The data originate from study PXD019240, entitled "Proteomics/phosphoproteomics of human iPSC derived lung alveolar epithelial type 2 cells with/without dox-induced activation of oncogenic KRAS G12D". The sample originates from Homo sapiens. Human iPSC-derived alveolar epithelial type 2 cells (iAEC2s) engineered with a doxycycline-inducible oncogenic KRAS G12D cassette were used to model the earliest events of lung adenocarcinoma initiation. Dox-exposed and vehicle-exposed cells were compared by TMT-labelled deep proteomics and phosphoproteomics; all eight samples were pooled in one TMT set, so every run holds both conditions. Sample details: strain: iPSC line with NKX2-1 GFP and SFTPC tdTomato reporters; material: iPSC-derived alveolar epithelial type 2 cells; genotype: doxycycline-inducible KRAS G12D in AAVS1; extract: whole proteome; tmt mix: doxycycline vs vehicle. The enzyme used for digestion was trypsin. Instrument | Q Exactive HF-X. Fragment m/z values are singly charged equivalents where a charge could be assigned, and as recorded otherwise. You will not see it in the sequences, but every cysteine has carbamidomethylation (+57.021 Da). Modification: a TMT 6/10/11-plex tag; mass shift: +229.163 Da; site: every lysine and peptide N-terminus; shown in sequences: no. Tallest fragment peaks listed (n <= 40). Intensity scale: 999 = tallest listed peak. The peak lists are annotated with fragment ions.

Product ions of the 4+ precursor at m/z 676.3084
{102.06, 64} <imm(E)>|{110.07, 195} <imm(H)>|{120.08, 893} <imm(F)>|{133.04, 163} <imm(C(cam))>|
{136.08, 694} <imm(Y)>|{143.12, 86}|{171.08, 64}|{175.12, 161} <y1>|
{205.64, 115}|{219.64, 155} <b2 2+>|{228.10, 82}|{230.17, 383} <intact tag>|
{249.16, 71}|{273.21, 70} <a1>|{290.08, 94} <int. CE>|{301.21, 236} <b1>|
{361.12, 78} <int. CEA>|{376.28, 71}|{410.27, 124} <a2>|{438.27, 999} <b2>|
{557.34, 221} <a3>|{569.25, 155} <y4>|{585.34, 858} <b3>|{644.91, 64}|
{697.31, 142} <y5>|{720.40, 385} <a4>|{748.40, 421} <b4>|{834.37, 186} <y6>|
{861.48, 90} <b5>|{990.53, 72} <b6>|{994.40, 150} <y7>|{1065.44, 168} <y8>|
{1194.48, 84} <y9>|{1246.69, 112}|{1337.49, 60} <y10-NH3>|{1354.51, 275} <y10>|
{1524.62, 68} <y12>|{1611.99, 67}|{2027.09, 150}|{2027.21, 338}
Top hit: AHFYLESTGICEACHQSCFR
Certainty: almost certain
Elemental formula: C113[13C]4H173N32[15N]O35S3
Calculated monoisotopic mass: 2701.2039 Da
Precursor error: +0.2 ppm
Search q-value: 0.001
Protein match: Extracellular matrix organizing protein FRAS1 (FRAS1, Q86XX4)
Organism: Homo sapiens